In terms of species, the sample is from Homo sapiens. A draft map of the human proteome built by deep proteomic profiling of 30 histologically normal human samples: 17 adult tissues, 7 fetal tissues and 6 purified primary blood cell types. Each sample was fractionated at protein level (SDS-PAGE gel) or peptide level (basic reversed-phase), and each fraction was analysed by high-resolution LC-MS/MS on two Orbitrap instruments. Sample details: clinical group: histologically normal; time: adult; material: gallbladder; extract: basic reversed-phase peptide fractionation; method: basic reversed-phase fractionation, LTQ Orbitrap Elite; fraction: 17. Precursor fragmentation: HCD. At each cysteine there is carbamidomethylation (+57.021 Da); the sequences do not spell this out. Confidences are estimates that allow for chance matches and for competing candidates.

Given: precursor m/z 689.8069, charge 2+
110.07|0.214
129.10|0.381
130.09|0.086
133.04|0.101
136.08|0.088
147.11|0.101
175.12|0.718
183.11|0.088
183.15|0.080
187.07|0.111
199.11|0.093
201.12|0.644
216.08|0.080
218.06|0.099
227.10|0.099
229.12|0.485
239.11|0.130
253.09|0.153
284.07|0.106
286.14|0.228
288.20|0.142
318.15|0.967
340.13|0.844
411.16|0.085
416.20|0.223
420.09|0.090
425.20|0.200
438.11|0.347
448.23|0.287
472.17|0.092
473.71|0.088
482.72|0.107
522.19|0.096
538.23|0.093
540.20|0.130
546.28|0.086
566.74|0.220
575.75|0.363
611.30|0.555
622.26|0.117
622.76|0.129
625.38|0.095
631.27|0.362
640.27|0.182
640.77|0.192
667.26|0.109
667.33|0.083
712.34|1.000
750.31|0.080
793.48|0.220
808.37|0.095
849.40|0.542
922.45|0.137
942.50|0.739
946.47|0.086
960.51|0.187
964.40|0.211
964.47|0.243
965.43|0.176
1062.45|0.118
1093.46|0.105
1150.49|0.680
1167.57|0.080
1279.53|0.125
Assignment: VEGEN(deam)HTYCIR
How sure: 99%
Modified residues: deamidation on N5
Chemical formula: C57H87N17O21S
Mass error: +0.7 ppm
Explained intensity: 55%
Bonds covered: 10 of 10
Protein match: Filamin-A (FLNA, P21333)
Protein's organism: Homo sapiens
Measured neutral mass: 1377.599 Da
Order not shown by the fragments: none
Assigned peaks:
712.34 → y5
175.12 → y1
1150.49 → y9
201.12 → a2
611.30 → y4
849.40 → y6
229.12 → b2
575.75 → y9 2+
631.27 → y10-H2O 2+
448.23 → y3
286.14 → b3
416.20 → y6-H2O 2+
566.74 → y9-H2O 2+
110.07 → imm H
425.20 → y6 2+
640.77 → y10 2+ isotope
640.27 → y10 2+
253.09 → int N(deam)H
288.20 → y2
239.11 → int HT
1279.53 → y10
187.07 → int EG
667.26 → b6
482.72 → y7 2+
133.04 → imm C(cam)
538.23 → y8-H2O 2+
136.08 → imm Y
473.71 → y7-H2O 2+
750.31 → b7-H2O